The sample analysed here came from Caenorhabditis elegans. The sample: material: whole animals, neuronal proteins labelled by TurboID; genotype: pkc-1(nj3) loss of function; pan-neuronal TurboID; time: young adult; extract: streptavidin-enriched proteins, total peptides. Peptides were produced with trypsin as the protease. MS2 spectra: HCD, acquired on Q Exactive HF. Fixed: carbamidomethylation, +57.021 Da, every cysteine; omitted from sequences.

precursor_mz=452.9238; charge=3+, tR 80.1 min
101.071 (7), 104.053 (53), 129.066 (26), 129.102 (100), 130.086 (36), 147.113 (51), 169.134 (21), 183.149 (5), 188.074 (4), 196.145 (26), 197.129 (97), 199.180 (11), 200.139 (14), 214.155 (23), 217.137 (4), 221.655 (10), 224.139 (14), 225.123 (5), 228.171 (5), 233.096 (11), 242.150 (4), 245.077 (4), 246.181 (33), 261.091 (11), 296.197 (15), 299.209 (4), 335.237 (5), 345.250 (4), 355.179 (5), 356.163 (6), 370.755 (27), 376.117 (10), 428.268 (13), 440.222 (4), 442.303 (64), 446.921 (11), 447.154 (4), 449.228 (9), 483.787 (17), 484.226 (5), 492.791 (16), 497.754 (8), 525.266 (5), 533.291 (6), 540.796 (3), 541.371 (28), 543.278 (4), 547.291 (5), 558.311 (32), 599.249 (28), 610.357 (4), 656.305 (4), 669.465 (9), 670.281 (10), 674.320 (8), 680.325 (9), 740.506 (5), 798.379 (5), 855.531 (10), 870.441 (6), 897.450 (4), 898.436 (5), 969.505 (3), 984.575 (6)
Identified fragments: 147.113 (y1 +K), 246.181 (y2 +V), 345.250 (y3 +V), 442.303 (y4 +P), 221.655 (y4(2+)), 541.371 (y5 +V), 669.465 (y6 +K), 335.237 (y6(2+)), 740.506 (y7 +A), 370.755 (y7(2+)), 855.531 (y8 +D), 428.268 (y8(2+)), 984.575 (y9 +E), 492.791 (y9(2+)), 558.311 (y10(2+) +M), 242.150 (b2 +QI), 129.102 (y1-H2O), 130.086 (y1-NH3), 228.171 (y2-H2O), 483.787 (y9-H2O(2+)), 224.139 (b2-H2O), 225.123 (b2-NH3), 355.179 (b3-H2O), 356.163 (b3-NH3), 484.226 (b4-H2O), 599.249 (b5-H2O), 670.281 (b6-H2O), 798.379 (b7-H2O), 897.450 (b8-H2O), 898.436 (b8-NH3), 449.228 (b8-H2O(2+)), 497.754 (b9-H2O(2+)), 547.291 (b10-H2O(2+)), 101.071 (a1), 214.155 (a2), 446.921 (precursor-H2O(3+)), 169.134 (int. VP-CO), 197.129 (int. VP), 200.139 (int. AK), 233.096 (int. ME-CO), 245.077 (int. ED), 261.091 (int. ME), 296.197 (int. VPV), 299.209 (int. AKV), 376.117 (int. MED), 447.154 (int. MEDA), 104.053 (imm. M)
Leading candidate: QIMEDAKVPVVK
Confidence in the match: 99%
Modifications: none | Calculated monoisotopic mass: 1355.7483 Da | Explained intensity: 87% | Bond coverage: 10 of 11 | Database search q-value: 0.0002 | Protein: Methylcrotonoyl-CoA carboxylase subunit alpha, mitochondrial (mccc-1, O45430) | Protein's organism: Caenorhabditis elegans